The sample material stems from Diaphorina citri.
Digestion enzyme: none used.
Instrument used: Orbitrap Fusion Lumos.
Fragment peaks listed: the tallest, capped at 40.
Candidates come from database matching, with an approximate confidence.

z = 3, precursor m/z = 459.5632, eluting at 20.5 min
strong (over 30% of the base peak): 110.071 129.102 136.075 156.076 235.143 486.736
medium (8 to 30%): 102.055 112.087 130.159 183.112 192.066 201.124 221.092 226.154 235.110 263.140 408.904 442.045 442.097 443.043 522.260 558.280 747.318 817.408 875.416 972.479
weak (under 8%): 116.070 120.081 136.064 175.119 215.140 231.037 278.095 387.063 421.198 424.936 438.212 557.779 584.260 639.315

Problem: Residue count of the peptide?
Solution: The peptide is 12 residues long.

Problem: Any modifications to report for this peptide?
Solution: None.

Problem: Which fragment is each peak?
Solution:
- 156.076: y1 +H
- 421.198: y4 +GAH
- 584.260: y5 +Y
- 747.318: y6 +Y
- 875.416: y7 +K
- 438.212: y7^2
- 972.479: y8 +P
- 486.736: y8^2
- 522.260: y9^2 +A
- 557.779: y10^2 +A
- 639.315: y11^2 +Y
- 263.140: b2 +VY
- 235.143: a2
- 221.092: internal YG
- 235.110: internal YA
- 110.071: H immonium
- 136.075: Y immonium

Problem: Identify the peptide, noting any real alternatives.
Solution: VYAAPKYYGAHH
Est. probability: 0.99
Alternative assignments: none in contention

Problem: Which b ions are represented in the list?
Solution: b2.

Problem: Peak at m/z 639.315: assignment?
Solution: m/z 639.315: y11^2, the last 11 residues (YAAPKYYGAHH), charge 2+.